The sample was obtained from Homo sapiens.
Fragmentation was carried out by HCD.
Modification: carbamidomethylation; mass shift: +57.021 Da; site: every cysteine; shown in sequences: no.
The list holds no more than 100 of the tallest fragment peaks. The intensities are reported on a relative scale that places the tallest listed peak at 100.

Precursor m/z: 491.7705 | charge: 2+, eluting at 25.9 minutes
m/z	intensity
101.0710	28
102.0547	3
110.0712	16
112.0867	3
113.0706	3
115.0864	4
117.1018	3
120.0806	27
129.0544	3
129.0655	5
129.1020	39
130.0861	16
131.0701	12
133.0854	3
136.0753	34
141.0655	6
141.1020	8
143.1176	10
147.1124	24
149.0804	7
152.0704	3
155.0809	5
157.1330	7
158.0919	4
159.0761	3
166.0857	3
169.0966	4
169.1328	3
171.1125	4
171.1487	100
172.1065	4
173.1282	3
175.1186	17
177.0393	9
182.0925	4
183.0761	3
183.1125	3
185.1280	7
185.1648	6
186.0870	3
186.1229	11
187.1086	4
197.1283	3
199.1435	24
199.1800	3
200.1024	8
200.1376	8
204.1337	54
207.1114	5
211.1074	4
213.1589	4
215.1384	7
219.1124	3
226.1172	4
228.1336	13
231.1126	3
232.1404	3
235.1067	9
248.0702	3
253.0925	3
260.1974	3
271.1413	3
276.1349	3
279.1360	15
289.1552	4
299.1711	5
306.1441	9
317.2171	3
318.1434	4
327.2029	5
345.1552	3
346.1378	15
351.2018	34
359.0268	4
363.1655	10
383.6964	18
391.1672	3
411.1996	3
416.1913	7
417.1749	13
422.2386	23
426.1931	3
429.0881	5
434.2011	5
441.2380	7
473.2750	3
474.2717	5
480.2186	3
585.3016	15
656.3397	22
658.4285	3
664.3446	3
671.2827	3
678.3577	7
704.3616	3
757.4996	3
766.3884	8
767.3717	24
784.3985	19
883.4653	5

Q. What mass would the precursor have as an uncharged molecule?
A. Neutral mass: 981.526 Da; formula: (m/z − 1.00728) × 2.

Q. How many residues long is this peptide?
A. Residues: 9.

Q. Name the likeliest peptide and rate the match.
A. VVQAYAFGK (almost certain)

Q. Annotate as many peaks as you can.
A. immonium Q (101.07), immonium F (120.08), y1-18 (129.10), y1-17 (130.09), immonium Y (136.08), y1 (147.11), a2 (171.15), internal-QA-28 (172.11), y2-18 (186.12), y2-17 (187.11), b2 (199.14), internal-QA (200.10), internal-VQ-28 (200.14), y2 (204.13), internal-AY-28 (207.11), internal-AF (219.11), internal-VQ (228.13), internal-AY (235.11), internal-AFG (276.13), internal-VQA (299.17), internal-AYA (306.14), b3 (327.20), y3 (351.20), internal-QAY (363.17), y4 (422.24), internal-QAYA (434.20), y5 (585.30), y6 (656.34), y7-17 (767.37), y7 (784.40), y8 (883.47)

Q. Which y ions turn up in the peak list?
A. y1, y2, y3, y4, y5, y6, y7 and y8.

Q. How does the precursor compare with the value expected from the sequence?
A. -2.0 ppm, based on a calculated m/z of 491.7715.

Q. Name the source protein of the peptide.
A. 5'-nucleotidase (NT5E, P21589), residues 277 to 285.

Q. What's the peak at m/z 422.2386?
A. m/z 422.2386 = y4; the last 4 residues (AFGK), charge 1+.